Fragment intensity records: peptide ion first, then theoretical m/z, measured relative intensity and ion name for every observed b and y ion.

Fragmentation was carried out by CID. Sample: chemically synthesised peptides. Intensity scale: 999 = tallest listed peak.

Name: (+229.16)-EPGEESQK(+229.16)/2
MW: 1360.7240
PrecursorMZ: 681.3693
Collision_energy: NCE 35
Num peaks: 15
359.213 470 b1
376.276 80 y1
456.266 20 b2
502.267 190 y7^2
504.334 50 y2
513.287 20 b3
591.366 140 y3
642.330 110 b4
720.409 100 y4
771.372 80 b5
849.452 30 y5
858.404 20 b6
906.473 50 y6
986.463 70 b7
1003.526 999 y7

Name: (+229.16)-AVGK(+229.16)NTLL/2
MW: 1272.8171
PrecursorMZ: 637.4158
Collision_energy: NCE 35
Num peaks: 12
301.207 150 b1
400.276 110 b2
407.781 50 b4^2
457.297 20 b3
464.803 140 b5^2
515.326 579 b6^2
571.869 999 b7^2
814.555 20 b4
817.534 40 y5
874.556 270 y6
928.598 10 b5
973.624 250 y7

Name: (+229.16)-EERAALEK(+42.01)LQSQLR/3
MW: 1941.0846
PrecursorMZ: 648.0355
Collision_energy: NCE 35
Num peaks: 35
288.203 40 y2
322.682 130 b3^2
358.200 60 b4^2
359.213 190 b1
393.719 110 b5^2
416.262 60 y3
450.261 190 b6^2
457.775 30 y7^2
488.255 130 b2
503.294 390 y4
514.782 709 b7^2
522.296 20 y8^2
578.838 50 y9^2
599.835 759 b8^2
614.356 270 y10^2
631.352 500 y5
656.377 450 b9^2
715.394 30 b4
720.406 460 b10^2
727.926 210 y12^2
744.436 470 y6
763.922 320 b11^2
786.431 40 b5
792.447 719 y13^2
827.952 999 b12^2
884.494 619 b13^2
899.515 50 b6
914.542 539 y7
1028.557 260 b7
1043.584 140 y8
1156.668 60 y9
1198.663 60 b8
1227.706 50 y10
1298.743 80 y11
1311.747 40 b9

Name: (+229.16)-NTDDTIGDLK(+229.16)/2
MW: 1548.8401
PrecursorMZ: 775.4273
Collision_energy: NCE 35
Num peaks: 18
344.213 60 b1
376.276 140 y1
445.261 40 b2
489.360 999 y2
560.288 410 b3
603.824 20 y9^2
604.387 50 y3
661.408 200 y4
675.315 659 b4
776.362 10 b5
875.540 509 y6
889.446 110 b6
946.468 50 b7
990.567 330 y7
1061.495 829 b8
1105.594 50 y8
1174.579 70 b9
1206.641 60 y9

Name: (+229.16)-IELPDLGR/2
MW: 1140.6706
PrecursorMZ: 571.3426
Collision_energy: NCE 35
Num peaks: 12
175.119 50 y1
230.629 60 y4^2
343.254 60 b1
345.224 929 y3
472.297 150 b2
557.304 50 y5
585.381 130 b3
670.388 90 y6
797.461 999 b5
799.431 130 y7
910.545 40 b6
967.566 40 b7

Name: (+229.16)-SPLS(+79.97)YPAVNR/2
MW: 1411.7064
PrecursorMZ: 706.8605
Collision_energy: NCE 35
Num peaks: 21
289.162 150 y2
317.202 460 b1
360.195 20 y6^2
388.230 90 y3
414.255 70 b2
443.695 20 y7^2
459.267 90 y4
500.237 40 y8^2
527.339 140 b3
548.763 60 y9^2
556.320 619 y5
694.337 70 b4
719.383 999 y6
857.401 90 b5
886.382 90 y7
954.453 30 b6
999.466 300 y8
1025.491 30 b7
1096.519 250 y9
1124.559 110 b8
1238.602 110 b9

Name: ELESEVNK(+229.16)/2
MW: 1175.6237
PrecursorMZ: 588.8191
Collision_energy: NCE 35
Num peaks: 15
243.134 50 b2
359.718 20 y4^2
372.177 80 b3
376.276 659 y1
403.234 50 y5^2
459.209 100 b4
467.756 110 y6^2
490.319 999 y2
524.298 70 y7^2
687.320 280 b6
718.430 120 y4
801.362 130 b7
805.462 230 y5
934.504 60 y6
1047.588 10 y7

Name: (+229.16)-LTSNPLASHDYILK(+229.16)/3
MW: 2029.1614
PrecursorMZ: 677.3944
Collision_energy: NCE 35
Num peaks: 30
301.726 30 y3^2
343.254 40 b1
376.276 340 y1
440.771 10 y5^2
444.302 30 b2
489.360 500 y2
509.300 120 y6^2
531.334 30 b3
552.816 80 y7^2
588.335 80 y8^2
602.444 300 y3
633.338 999 b10^2
644.877 50 y9^2
645.377 420 b4
693.403 70 y10^2
714.870 410 b11^2
742.430 40 b5
750.425 30 y11^2
765.507 350 y4
771.412 320 b12^2
793.941 20 y12^2
827.954 200 b13^2
844.464 80 y13^2
855.514 110 b6
880.534 330 y5
926.551 200 b7
1013.583 170 b8
1017.593 50 y6
1104.625 40 y7
1175.662 30 y8